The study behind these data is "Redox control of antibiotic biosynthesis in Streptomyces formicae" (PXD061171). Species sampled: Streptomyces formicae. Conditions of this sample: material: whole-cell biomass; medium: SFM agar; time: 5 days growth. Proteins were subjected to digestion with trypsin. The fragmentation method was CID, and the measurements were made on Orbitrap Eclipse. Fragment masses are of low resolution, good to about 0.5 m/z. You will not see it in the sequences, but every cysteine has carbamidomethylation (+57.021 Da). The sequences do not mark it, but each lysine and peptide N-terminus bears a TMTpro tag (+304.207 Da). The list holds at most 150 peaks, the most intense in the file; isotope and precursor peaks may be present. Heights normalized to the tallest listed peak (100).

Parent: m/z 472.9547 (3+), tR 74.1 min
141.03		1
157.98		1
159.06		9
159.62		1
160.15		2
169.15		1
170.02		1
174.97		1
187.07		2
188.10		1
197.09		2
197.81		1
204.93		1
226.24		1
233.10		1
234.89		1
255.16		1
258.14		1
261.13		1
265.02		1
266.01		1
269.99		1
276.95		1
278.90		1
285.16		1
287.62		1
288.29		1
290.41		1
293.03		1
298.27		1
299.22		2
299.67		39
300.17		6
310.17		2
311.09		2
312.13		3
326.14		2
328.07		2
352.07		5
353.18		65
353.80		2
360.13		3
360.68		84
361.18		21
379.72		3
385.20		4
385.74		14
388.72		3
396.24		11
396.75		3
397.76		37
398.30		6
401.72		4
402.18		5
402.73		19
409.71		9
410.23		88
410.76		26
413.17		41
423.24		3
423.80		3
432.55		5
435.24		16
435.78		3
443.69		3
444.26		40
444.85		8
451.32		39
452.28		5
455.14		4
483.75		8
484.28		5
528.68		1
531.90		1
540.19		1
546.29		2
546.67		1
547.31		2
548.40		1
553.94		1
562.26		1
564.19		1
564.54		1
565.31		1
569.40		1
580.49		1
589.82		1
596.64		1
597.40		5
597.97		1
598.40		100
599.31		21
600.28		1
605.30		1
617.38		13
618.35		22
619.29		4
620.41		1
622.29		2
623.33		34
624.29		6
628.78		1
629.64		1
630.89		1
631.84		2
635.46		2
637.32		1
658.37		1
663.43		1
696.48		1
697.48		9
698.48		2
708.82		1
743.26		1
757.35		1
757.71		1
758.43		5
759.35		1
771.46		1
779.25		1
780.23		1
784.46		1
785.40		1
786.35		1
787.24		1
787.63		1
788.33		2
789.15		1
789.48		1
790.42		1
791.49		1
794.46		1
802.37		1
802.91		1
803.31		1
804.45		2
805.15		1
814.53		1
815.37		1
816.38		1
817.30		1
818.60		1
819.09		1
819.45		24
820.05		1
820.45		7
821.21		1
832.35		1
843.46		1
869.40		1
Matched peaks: 451.32 y(1), 598.40 y(2), 299.67 y(2)(2+), 697.48 y(3), 397.76 y(4)(2+), 623.33 b(3), 360.68 b(4)(2+), 819.45 b(5), 410.23 b(5)(2+), 483.75 b(6)(2+), 452.28 y(1) 13C, 599.31 y(2) 13C, 624.29 b(3) 13C, 698.48 y(3) 13C
Leading candidate: GNFPVFK
Certainty: confident, 98%
Modified residues: only the fixed ones
Formula: C56[13C]14H107N11[15N]4O15
Mass error: +0.0 ppm
Bonds covered: 4 of 6
Measured neutral mass: 1415.842 Da